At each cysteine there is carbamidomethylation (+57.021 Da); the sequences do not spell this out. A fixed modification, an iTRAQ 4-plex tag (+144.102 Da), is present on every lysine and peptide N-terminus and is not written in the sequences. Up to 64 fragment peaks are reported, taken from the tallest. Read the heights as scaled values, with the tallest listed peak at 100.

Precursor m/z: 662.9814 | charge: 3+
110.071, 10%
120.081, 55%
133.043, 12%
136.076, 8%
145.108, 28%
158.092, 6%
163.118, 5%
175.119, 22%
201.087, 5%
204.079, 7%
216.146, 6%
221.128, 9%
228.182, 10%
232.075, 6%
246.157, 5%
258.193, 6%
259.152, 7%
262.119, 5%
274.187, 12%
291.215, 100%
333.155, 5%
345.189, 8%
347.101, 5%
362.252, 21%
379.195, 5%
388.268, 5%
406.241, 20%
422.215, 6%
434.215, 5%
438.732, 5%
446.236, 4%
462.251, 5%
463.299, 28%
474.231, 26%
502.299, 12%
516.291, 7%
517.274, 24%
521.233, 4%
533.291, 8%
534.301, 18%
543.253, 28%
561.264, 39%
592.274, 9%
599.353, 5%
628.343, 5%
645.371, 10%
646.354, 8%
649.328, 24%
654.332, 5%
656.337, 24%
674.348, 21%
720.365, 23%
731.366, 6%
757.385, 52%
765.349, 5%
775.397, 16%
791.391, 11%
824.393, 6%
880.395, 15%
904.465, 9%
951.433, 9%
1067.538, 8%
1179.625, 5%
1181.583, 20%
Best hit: AEESLTFNACADQDK
Confidence: firm, 99%
Modifications: only the fixed ones | Chemical formula: C77[13C]6H131N21[15N]2O31S | Monoisotopic mass: 1985.9244 Da | Matched intensity: 67% | Cleavages seen: 13 of 14 | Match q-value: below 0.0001 | Precursor neutral mass: 1985.922 Da | Order not fixed by the main ion series: F7-N8
Peak assignments: y1 at 291.215, F immonium at 120.081, b6-H2O at 757.385, b4 at 561.264, whole tag at 145.108, b4-H2O at 543.253, b3 at 474.231, b5-H2O at 656.337, y3-NH3 at 517.274, y4 at 649.328, y5 at 720.365, b5 at 674.348, y2 at 406.241, y3 at 534.301, b6 at 775.397, y6 at 880.395, C(cam) immonium at 133.043, y1-NH3 at 274.187, y7 at 951.433, b2 at 345.189, a5 at 646.354, int. AC-CO at 204.079, y3-H2O at 516.291, b1 at 216.146, int. AC at 232.075, int. FN at 262.119, int. CAD at 347.101, int. FNA at 333.155, a3 at 446.236

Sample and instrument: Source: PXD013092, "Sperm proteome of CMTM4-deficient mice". Species: Mus musculus. Sample details: material: sperm; itraq mix: Cmtm4 knockout and wild type. Digestion: trypsin. Measurements were performed with Q Exactive as the instrument.